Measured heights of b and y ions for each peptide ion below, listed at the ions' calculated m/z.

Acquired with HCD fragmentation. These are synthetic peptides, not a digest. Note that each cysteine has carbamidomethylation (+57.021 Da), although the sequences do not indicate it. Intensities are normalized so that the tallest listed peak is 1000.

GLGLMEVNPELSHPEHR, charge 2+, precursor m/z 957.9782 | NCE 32
171.113=142 (b2)
175.119=360 (y1)
228.134=303 (b3)
312.178=187 (y2)
341.218=136 (b4)
538.273=677 (y4)
551.275=127 (y9++)
601.301=130 (b6)
675.332=213 (y5)
700.370=75 (b7)
762.364=207 (y6)
787.873=68 (y13++)
802.393=57 (b15++)
872.925=89 (y15++)
875.448=177 (y7)
1004.491=58 (y8)
1040.508=59 (b10)
1101.544=1000 (y9)
1215.587=554 (y10)
1314.655=249 (y11)
1377.683=89 (b13)
1443.698=203 (y12)
1574.738=178 (y13)

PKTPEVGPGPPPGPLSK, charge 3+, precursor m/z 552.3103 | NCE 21
147.113=97 (y1)
226.155=155 (b2)
234.145=30 (y2)
326.687=52 (b6++)
327.203=64 (b3)
355.198=60 (b7++)
396.734=1000 (y8++)
403.724=133 (b8++)
432.235=568 (b9++)
473.771=978 (y10++)
480.761=387 (b10++)
502.282=763 (y11++)
529.287=125 (b11++)
553.298=254 (b5)
598.356=207 (y6)
606.325=88 (b13++)
652.366=259 (b6)
664.864=146 (y14++)
695.409=484 (y7)
709.388=425 (b7)
711.393=50 (b15++)
715.388=207 (y15++)
779.435=38 (y16++)
792.461=420 (y8)
849.483=182 (y9)
863.462=383 (b9)
946.536=82 (y10)
1003.557=54 (y11)

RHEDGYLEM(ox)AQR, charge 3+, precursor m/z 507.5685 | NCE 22
175.119=114 (y1)
212.109=12 (b3++)
261.129=73 (y4++)
269.622=77 (b4++)
294.167=41 (b2)
298.133=78 (b5++)
303.178=123 (y2)
325.650=186 (y5++)
374.215=276 (y3)
379.664=524 (b6++)
382.192=418 (y6++)
423.210=31 (b3)
436.206=490 (b7++)
463.724=43 (y7++)
492.234=27 (y8++)
500.728=623 (b8++)
521.250=579 (y4)
538.237=52 (b4)
549.748=5 (y9++)
574.245=297 (b9++)
595.258=211 (b5)
609.764=101 (b10++)
614.269=10 (y10++)
650.293=1000 (y5)
673.793=67 (b11++)
758.322=869 (b6)
763.377=334 (y6)
871.406=216 (b7)
926.440=12 (y7)
983.461=24 (y8)
1000.448=56 (b8)
1098.488=6 (y9)
1147.484=4 (b9)

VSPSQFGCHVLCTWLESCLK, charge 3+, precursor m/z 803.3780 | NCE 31
147.113=244 (y1)
187.108=617 (b2)
260.197=189 (y2)
420.228=195 (y3)
500.719=100 (b9++)
507.260=579 (y4)
598.776=55 (y9++)
636.302=730 (y5)
737.334=97 (b13++)
749.386=1000 (y6)
773.381=136 (y12++)
853.397=96 (y13++)
881.907=343 (y14++)
935.466=543 (y7)
955.442=569 (y15++)
1019.471=249 (y16++)
1036.513=502 (y8)
1062.987=740 (y17++)
1111.513=926 (y18++)
1155.029=192 (y19++)
1196.544=595 (y9)
1309.628=561 (y10)
1408.696=186 (y11)

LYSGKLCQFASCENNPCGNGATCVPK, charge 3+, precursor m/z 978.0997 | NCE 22
147.113=22 (y1)
244.166=741 (y2)
277.155=75 (b2)
343.234=101 (y3)
364.187=34 (b3)
503.265=90 (y4)
532.237=7 (y10++)
549.303=42 (b5)
580.763=1000 (y11++)
584.795=24 (b10++)
604.312=136 (y5)
628.311=10 (b11++)
637.784=131 (y12++)
662.387=77 (b6)
675.349=48 (y6)
694.806=40 (y13++)
708.326=10 (b12++)
732.371=152 (y7)
759.327=23 (y14++)
772.847=62 (b13++)
822.418=75 (b7)
829.869=100 (b14++)
839.343=61 (y15++)
846.414=58 (y8)
882.859=118 (y16++)
886.890=473 (b15++)
903.435=207 (y9)
918.377=74 (y17++)
935.417=46 (b16++)
950.476=89 (b8)
991.911=40 (y18++)
1015.432=38 (b17++)
1043.943=12 (b18++)
1055.941=18 (y19++)
1063.466=91 (y10)
1097.545=86 (b9)
1100.964=46 (b19++)
1129.475=16 (b20++)
1135.956=23 (y20++)
1160.519=714 (y11)
1164.993=20 (b21++)
1168.582=143 (b10)
1215.517=14 (b22++)
1255.614=66 (b11)
1274.562=79 (y12)
1285.056=16 (y23++)
1295.532=16 (b23++)
1328.572=88 (y24++)
1345.067=84 (b24++)
1388.604=53 (y13)
1415.645=24 (b12)
1517.647=11 (y14)
1544.687=38 (b13)
1658.730=37 (b14)
1677.678=13 (y15)
1772.773=82 (b15)

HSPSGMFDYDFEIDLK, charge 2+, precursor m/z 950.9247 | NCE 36
147.113=256 (y1)
225.098=1000 (b2)
260.197=389 (y2)
375.224=216 (y3)
488.308=123 (y4)
597.245=39 (b6)
617.350=45 (y5)
764.419=171 (y6)
859.340=123 (b8)
879.446=56 (y7)
1042.509=62 (y8)
1137.431=166 (b10)

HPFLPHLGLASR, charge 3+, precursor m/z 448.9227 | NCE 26
175.119=33 (y1)
235.119=218 (b2)
262.151=18 (y2)
296.666=71 (b5++)
308.692=41 (y6++)
333.188=83 (y3)
365.195=640 (b6++)
377.222=105 (y7++)
421.737=130 (b7++)
425.748=352 (y8++)
446.272=115 (y4)
450.248=89 (b8++)
482.290=135 (y9++)
495.271=151 (b4)
503.294=1000 (y5)
506.790=21 (b9++)
542.309=18 (b10++)
555.825=111 (y10++)
585.825=4 (b11++)
592.324=298 (b5)
604.351=797 (y11++)
616.378=602 (y6)
729.383=117 (b6)
753.437=74 (y7)
850.489=436 (y8)
963.573=42 (y9)
1110.642=13 (y10)

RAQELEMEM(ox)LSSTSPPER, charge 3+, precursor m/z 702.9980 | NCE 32
175.119=445 (y1)
249.637=160 (y4++)
356.204=78 (b3)
364.190=95 (b6++)
401.214=160 (y3)
485.247=190 (b4)
494.232=146 (b8++)
498.267=788 (y4)
567.750=160 (b9++)
585.299=479 (y5)
598.331=303 (b5)
667.808=121 (b11++)
686.347=458 (y6)
727.373=903 (b6)
773.379=714 (y7)
858.414=528 (b7)
860.411=1000 (y8)
902.416=44 (b16++)
973.495=314 (y9)
987.456=689 (b8)
1120.530=65 (y10)
1134.492=453 (b9)
1247.576=58 (b10)